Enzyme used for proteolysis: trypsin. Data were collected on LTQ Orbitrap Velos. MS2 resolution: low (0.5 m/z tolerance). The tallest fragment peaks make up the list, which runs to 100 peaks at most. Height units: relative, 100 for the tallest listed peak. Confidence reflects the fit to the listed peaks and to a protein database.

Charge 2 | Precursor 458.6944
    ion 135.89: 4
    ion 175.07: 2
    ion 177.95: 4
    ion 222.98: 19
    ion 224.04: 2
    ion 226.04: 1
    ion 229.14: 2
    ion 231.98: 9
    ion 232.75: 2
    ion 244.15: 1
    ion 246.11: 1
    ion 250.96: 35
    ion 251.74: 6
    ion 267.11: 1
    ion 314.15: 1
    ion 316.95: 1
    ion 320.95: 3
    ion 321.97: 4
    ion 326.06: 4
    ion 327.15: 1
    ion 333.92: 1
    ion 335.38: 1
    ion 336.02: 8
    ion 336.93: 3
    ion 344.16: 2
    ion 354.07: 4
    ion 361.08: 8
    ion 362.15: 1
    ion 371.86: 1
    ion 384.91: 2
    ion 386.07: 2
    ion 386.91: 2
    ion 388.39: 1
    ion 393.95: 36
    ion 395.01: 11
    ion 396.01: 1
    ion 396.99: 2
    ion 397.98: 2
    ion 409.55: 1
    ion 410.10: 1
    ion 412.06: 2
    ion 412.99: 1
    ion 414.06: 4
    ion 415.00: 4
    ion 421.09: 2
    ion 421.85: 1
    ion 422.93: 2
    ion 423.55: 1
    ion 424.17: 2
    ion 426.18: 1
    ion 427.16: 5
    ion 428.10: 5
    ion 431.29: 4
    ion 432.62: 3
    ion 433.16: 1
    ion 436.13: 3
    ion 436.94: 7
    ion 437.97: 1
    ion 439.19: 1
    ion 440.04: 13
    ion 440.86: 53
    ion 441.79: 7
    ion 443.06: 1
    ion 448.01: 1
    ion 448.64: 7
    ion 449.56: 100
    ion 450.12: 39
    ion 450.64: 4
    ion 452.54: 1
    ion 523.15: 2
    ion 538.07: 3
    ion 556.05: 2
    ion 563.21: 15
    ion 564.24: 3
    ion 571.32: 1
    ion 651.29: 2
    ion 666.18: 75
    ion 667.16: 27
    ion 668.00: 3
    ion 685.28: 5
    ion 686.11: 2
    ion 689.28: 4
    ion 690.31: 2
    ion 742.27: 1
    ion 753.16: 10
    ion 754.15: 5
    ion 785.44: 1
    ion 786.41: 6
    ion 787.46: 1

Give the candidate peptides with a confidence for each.
YSCTTEGR
Reliability: 0.98

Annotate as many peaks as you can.
449.56	p-H2O(2+)
666.18	y6
250.96	b2
222.98	a2
563.21	y5
753.16	y7
231.98	y2
361.08	y3
336.02	b3-H2O
754.15	y7 M+1
685.28	b6
354.07	b3
326.06	a3
538.07	b5-H2O
564.24	y5 M+1
556.05	b5
175.07	y1
686.11	b6 M+1
362.15	y3 M+1

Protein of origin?
Fibronectin (FN1, P02751), residues 372 to 379.